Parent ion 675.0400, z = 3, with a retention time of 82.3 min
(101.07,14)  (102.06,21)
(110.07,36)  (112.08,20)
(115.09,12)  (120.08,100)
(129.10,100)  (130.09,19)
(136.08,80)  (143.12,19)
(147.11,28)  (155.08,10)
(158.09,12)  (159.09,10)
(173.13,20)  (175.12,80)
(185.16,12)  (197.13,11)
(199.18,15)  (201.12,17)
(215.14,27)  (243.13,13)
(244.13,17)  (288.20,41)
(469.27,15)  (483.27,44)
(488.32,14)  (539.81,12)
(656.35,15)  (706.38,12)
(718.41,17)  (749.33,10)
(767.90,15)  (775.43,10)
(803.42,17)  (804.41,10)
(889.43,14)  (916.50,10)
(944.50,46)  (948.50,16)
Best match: RRQQPGIELPETELSLR via the M+1 peak, strong
Mods: none; Protein: Zinc finger protein 512 (ZNF512, Q96ME7); Protein positions: 506-522
Peak annotations: [(175.12, "y1"), (944.50, "y8"), (483.27, "b8^2"), (288.20, "y2"), (102.06, "imm(E)"), (718.41, "y6"), (948.50, "b8-17"), (767.90, "b13^2"), (101.07, "imm(Q)"), (488.32, "y4"), (158.09, "y1-17"), (539.81, "b9^2"), (706.38, "b6-17")]

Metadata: Species: Homo sapiens. Conditions of this sample: material: peripheral blood mononuclear cells; treatment: inflammatory stimulation plus dexamethasone; extract: nuclear proteins; method: Q Exactive LC-MS/MS. Digestion of the proteins employed trypsin. Note that fragmentation was by HCD.